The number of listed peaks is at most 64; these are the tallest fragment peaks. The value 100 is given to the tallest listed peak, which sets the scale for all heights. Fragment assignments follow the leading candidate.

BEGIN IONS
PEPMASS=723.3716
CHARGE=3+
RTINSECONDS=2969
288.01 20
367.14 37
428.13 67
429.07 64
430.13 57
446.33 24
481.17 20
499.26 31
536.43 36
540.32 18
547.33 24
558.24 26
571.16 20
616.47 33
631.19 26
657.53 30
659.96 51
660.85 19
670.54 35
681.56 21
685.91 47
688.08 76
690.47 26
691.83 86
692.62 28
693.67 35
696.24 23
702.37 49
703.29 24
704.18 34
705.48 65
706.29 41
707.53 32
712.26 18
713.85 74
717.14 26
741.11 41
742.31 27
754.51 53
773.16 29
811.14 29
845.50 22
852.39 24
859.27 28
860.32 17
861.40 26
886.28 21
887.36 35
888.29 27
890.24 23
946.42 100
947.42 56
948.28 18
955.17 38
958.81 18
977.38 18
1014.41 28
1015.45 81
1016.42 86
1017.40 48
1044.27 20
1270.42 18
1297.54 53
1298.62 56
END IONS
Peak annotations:
y4: 446.33
y5 +T: 547.33
y8 +QVI: 887.36
y10^2 +PS: 536.43
y20^2: 1015.45
b9: 852.39
b15^2: 754.51
b16^2 +I: 811.14
b17^2 +T: 861.40
b18^2 +G: 890.24
y4-18: 428.13
parent-18^3: 717.14
Proposed sequence: HGIGSVTSIDEPSQVITGNQK via the M+1 peak, probability 90%
PTMs: none
Chemical formula: C91H151N27O34
Theoretical neutral mass: 2166.0917 Da
Matched intensity: 19%
Stretches of unproven order: G2-I9, D10-E11, P12-S13, Q14-V15, N19-K21

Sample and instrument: Peptides were produced with trypsin as the protease. Precursors were fragmented using CID. Low-resolution MS/MS; allow 0.5 m/z on fragment masses.